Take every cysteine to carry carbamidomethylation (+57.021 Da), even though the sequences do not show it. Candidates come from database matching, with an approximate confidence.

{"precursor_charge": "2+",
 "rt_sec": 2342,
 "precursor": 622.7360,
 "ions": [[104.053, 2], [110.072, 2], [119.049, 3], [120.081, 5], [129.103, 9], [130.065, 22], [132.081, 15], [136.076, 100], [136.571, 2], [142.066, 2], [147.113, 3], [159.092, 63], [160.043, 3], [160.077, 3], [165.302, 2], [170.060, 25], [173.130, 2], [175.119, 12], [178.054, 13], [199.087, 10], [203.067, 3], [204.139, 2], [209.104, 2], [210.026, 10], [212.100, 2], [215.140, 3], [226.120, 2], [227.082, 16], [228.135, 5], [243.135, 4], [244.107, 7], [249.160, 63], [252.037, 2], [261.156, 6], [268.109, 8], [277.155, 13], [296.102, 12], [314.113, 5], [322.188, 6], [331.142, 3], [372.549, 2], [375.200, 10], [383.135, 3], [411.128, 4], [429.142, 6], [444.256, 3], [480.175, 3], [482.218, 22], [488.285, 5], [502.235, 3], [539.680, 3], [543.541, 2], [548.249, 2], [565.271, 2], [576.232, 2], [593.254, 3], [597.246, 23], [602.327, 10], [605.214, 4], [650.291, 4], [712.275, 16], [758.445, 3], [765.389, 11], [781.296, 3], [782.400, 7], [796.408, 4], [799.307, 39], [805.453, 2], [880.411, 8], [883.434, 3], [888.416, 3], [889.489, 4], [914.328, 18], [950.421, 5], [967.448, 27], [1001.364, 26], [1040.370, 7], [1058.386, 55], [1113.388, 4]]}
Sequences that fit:
1. WGSDSDDCFR - 99%
PTMs: only the fixed ones; Theoretical neutral mass: 1243.4564 Da; Mass error: +0.8 ppm; Cleavages seen: 9 of 9; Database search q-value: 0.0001; Stretches of unproven order: none
Fragment ions: imm(F) = 120.081 | imm(W) = 159.092 | y(1) = 175.119 | b(2) = 244.107 | y(2) = 322.188 | b(3) = 331.142 | y(3) = 482.218 | y(4) = 597.246 | y(5) = 712.275 | y(6)-H2O = 781.296 | y(6) = 799.307 | y(7) = 914.328 | y(8) = 1001.364 | y(9)-H2O = 1040.370 | y(9) = 1058.386

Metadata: Cleavage enzyme: trypsin. The spectra come from Q Exactive, and fragmentation was by HCD.